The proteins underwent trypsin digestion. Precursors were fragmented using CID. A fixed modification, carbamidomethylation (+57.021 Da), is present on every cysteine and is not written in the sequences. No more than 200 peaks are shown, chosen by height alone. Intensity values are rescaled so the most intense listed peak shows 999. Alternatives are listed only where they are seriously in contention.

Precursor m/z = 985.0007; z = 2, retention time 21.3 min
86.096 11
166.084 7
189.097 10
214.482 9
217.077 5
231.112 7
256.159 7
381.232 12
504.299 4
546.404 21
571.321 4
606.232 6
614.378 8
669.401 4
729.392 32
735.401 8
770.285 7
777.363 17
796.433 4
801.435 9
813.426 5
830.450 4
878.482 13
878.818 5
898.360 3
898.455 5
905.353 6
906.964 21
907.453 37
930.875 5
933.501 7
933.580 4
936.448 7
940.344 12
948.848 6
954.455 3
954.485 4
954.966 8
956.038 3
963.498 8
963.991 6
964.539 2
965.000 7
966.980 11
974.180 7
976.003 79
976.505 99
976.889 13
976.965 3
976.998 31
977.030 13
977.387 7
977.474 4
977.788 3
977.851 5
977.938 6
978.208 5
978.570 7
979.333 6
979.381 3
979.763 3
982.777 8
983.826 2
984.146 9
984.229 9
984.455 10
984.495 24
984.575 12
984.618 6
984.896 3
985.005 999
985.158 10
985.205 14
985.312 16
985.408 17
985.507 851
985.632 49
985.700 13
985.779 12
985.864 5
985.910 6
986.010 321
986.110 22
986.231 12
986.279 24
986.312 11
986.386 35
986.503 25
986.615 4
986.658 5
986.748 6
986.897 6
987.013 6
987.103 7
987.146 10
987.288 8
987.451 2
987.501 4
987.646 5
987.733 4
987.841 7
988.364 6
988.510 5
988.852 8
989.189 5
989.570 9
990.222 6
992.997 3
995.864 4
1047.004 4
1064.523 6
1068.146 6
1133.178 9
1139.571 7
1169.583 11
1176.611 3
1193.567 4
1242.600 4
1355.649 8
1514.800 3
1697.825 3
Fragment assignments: no assignments
Interpretation: no peptide assigned
Measured neutral mass: 1967.987 Da